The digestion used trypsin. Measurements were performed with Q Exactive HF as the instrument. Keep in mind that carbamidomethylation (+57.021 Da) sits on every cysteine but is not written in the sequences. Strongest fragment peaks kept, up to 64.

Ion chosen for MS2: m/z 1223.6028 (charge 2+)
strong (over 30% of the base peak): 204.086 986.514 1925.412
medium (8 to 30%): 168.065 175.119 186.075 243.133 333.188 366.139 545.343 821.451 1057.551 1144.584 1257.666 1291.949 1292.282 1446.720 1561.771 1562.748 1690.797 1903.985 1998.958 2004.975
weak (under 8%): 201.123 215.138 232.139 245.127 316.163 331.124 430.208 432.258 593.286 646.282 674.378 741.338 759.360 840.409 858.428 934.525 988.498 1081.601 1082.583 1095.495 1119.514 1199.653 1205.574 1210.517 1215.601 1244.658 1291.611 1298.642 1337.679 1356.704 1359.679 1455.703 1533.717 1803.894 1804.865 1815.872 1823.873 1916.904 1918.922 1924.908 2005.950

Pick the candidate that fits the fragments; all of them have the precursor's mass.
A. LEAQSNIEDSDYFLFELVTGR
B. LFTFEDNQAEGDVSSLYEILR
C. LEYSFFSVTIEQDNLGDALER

Option A. Compare the matched b and y ions: 17 for A, 1 for B and 2 for C.

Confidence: probable
Peak annotations: y14 (1690.797), y13 (1561.771), b2 (243.133), y7 (821.451), y1 (175.119), y3 (333.188), y12 (1446.720), y5 (545.343), y17 (2004.975), y15 (1803.894), y4 (432.258), y9 (1081.601), y10 (1244.658), y11 (1359.679), y6 (674.378), y3-NH3 (316.163), a2 (215.138), y8 (934.525), y2 (232.139)